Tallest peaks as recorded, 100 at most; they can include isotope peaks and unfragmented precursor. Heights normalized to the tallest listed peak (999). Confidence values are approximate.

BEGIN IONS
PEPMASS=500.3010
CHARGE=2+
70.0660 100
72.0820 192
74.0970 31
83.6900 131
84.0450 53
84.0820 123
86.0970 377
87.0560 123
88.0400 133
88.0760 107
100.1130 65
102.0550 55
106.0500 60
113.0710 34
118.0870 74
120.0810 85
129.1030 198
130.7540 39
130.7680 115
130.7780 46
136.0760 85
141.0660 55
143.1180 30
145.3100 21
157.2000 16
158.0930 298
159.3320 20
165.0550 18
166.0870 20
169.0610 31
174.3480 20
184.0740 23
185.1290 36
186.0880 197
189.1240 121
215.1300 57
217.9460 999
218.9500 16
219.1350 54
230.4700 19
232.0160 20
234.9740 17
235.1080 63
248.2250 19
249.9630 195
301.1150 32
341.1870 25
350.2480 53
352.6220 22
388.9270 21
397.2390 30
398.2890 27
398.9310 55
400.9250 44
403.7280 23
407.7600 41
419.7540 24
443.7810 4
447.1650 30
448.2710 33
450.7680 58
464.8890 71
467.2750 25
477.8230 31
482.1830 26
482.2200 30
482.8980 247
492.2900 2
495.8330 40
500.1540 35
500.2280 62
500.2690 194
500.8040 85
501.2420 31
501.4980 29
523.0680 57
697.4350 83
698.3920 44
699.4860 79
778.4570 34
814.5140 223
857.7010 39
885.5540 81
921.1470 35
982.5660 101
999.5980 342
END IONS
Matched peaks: 72.0820: imm(V); 84.0820: imm(K-NH3); 86.0970: imm(L/I); 87.0560: a_1+; 88.0400: imm(D); 118.0870: y_1+; 158.0930: a_2+; 169.0610: b_2-NH3+; 186.0880: b_2+; 189.1240: y_2+; 301.1150: b_3+; 341.1870: b_6-NH3++; 350.2480: y_6++; 397.2390: b_7-H2O++; 398.2890: int LRK; 407.7600: y_7++; 698.3920: b_6+; 699.4860: y_6+; 814.5140: y_7+; 885.5540: y_8+; 999.5980: precursor+
First choice: NADLRKLAV
Chance of being right: 99%
Backbone bonds with an ion: 6 of 8
Measured neutral mass: 998.587 Da

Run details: The sample comes from Homo sapiens. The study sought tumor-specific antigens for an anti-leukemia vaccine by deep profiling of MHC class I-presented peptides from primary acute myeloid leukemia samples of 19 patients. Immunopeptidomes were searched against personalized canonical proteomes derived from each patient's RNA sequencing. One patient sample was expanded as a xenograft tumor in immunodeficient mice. Conditions of this sample: material: leukemic blasts; clinical group: acute myeloid leukemia; extract: MHC class I peptides. The peptides went into the measurement without being digested by a protease. Instrument: Q Exactive HF.